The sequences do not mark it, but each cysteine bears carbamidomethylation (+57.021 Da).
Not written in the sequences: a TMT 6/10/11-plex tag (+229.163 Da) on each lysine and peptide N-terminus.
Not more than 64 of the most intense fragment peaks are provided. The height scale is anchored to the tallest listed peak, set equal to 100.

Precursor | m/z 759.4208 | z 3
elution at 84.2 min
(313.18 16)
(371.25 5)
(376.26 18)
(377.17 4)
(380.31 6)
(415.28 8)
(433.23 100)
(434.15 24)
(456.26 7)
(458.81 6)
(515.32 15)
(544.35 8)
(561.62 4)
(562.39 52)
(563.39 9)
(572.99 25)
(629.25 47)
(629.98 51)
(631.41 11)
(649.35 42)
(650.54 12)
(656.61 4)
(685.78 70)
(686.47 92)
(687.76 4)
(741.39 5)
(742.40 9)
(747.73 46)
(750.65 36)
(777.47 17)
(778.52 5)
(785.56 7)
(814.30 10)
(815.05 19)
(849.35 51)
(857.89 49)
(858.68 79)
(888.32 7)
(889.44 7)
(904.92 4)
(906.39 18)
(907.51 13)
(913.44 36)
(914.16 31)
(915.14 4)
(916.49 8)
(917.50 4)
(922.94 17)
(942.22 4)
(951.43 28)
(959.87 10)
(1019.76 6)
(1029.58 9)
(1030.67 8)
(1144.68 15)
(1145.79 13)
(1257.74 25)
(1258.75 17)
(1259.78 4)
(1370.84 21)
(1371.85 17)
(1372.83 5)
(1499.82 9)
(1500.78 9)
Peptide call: AIIEEMLDLLEQSEGK
Estimated probability: 99%
Could also be: none
Molecular formula: C94[13C]8H172N20[15N]2O33S | Theoretical neutral mass: 2275.2387 Da | Explained intensity: 64% | Bonds covered: 12 of 15 | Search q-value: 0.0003 | Species: Homo sapiens | Residues whose order the peaks leave open: A1-E4
Interpreted peaks:
- 376.26: y1
- 377.17: y1 M+1
- 415.28: y2-H2O
- 433.23: y2
- 434.15: y2 M+1
- 458.81: b6++
- 515.32: b7++
- 544.35: y3-H2O
- 562.39: y3
- 563.39: y3 M+1
- 572.99: b8++
- 629.25: b9++
- 631.41: y4-H2O
- 649.35: y4
- 650.54: y4 M+1
- 656.61: b4
- 685.78: b10++
- 741.39: b11-H2O++
- 750.65: b11++
- 777.47: y5
- 778.52: y5 M+1
- 785.56: b5
- 814.30: b12++
- 857.89: b13++
- 906.39: y6
- 907.51: y6 M+1
- 913.44: b14-H2O++
- 916.49: b6
- 917.50: b6 M+1
- 922.94: b14++ or y14-H2O++
- 942.22: b15-H2O++
- 951.43: b15++
- 1019.76: y7
- 1029.58: b7
- 1144.68: b8
- 1145.79: b8 M+1
- 1257.74: b9
- 1258.75: b9 M+1
- 1370.84: b10
- 1371.85: b10 M+1
- 1499.82: b11
- 1500.78: b11 M+1

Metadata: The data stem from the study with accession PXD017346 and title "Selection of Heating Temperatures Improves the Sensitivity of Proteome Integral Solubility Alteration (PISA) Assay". The origin of the sample is Homo sapiens. Sample conditions: material: cell line lysate. The enzyme used for digestion was trypsin. Acquired on Orbitrap Fusion with CID. Fragments were measured at unit resolution, so match them within 0.5 m/z.